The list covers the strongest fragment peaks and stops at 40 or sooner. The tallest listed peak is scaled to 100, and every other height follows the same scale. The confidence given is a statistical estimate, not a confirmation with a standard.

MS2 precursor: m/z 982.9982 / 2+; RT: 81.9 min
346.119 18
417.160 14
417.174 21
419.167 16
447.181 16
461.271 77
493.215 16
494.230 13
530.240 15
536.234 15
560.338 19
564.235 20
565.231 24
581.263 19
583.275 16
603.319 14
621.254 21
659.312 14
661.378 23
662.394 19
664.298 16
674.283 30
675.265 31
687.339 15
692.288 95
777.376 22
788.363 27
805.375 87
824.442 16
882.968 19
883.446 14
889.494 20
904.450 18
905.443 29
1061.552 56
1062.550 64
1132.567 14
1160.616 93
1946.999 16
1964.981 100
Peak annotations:
461.271 → y4
560.338 → y5 +V
661.378 → y6 +T
889.494 → y8 +DL
1061.552 → y10 +GD
1160.616 → y11 +V
882.968 → y16(2+)
417.160 → b4
564.235 → b5 +F
692.288 → b6 +Q
805.375 → b7 +I
904.450 → b8 +V
674.283 → b6-H2O
675.265 → b6-NH3
536.234 → a5
664.298 → a6
777.376 → a7
1964.981 → prec
1062.550 → y10 isotope
Peptide: AETDFQIVGDDLTVTNVK
Confidence: 0.99
Other possibilities: none in contention
Modifications: none | Molecular formula: C85H137N21O32 | Theoretical neutral mass: 1963.9739 Da | Error: +4.1 ppm | Organism: Schizosaccharomyces pombe | Precursor neutral mass: 1963.982 Da | Stretches of unproven order: A1-E2, T3-D4, G9-D10, D11-L12, T15-K18

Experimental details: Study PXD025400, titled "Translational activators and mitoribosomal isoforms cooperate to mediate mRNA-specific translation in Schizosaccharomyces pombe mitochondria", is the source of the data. Source species: Schizosaccharomyces pombe 927. Experimental condition: material: mitochondria; extract: anti-cMyc immunoprecipitate. Digestion enzyme: trypsin. Tandem mass spectra were obtained on timsTOF Pro.